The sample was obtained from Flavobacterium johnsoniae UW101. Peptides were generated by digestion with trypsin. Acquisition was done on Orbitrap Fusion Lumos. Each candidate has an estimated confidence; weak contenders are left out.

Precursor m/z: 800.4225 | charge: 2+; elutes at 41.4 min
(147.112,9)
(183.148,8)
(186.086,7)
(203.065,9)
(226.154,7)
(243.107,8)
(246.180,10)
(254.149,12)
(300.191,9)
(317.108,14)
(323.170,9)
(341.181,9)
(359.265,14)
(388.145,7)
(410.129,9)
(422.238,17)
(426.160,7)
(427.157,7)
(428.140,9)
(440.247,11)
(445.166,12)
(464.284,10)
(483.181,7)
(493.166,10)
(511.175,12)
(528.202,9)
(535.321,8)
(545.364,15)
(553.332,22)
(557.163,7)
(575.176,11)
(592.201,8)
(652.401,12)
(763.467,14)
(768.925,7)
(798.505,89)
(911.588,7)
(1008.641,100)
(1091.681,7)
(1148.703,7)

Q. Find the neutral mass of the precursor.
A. Taking the proton mass 1.00728 off the m/z and then multiplying by 2 gives 1598.830 Da.

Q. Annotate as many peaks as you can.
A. 147.112 y1; 186.086 int. NA; 203.065 b2; 243.107 int. NAG; 246.180 y2; 254.149 int. PGV; 300.191 int. SVL; 317.108 b3; 341.181 int. PGVS; 359.265 y3; 388.145 b4; 427.157 b5-H2O; 428.140 b5-NH3; 440.247 int. PGVSV; 445.166 b5; 464.284 int. PLPGV; 528.202 b6-CH4SO; 545.364 y5; 553.332 int. PGVSVL; 575.176 b6-NH3; 592.201 b6; 798.505 y8; 911.588 y9; 1008.641 y10; 1091.681 y11-CH4SO; 1148.703 y12-CH4SO

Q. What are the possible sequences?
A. SDNAGM[Oxidation]PLPGVSVLVK (99%)

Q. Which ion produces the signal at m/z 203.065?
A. m/z 203.065 is labelled b2, which refers to the first 2 residues (SD), charge 1+.

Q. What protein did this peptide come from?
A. SusC-like TonB-dependent receptor (Fjoh_0403, A5FMY7), residues 32 to 47.